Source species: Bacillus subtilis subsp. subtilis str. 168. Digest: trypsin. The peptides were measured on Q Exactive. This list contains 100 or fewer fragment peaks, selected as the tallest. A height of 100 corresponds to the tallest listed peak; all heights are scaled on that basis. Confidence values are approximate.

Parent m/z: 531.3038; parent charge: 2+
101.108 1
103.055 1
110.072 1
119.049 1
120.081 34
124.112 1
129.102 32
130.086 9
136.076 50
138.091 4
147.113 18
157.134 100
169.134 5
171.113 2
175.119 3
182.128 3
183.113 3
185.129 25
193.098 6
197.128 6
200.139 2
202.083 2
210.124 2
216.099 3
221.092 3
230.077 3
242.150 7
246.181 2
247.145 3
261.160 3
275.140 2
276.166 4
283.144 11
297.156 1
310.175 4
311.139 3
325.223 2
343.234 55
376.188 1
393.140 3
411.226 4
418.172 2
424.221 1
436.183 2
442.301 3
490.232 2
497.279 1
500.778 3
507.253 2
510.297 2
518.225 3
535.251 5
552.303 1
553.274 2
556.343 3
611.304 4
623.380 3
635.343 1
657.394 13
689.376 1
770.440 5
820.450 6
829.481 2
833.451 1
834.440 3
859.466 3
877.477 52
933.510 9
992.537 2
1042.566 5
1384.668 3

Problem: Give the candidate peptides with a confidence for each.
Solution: ALGYTNVPVK (confidence 0.99)

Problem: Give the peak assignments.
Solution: {"101.108": "imm. K", "129.102": "y1-H2O", "130.086": "y1-NH3", "136.076": "imm. Y", "147.113": "y1", "157.134": "a2", "169.134": "int(VP-CO)", "171.113": "int(LG)", "185.129": "b2", "193.098": "int(GY-CO)", "197.128": "int(VP)", "216.099": "int(TN)", "221.092": "int(GY)", "242.150": "b3", "246.181": "y2", "325.223": "y3-H2O", "343.234": "y3", "436.183": "int(GYTN)", "442.301": "y4", "556.343": "y5", "657.394": "y6", "820.450": "y7", "859.466": "y8-H2O", "877.477": "y8"}

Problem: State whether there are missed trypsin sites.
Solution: There are none.

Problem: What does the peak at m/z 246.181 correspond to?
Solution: m/z 246.181 is identified as y2, representing the last 2 residues (VK), charge 1+.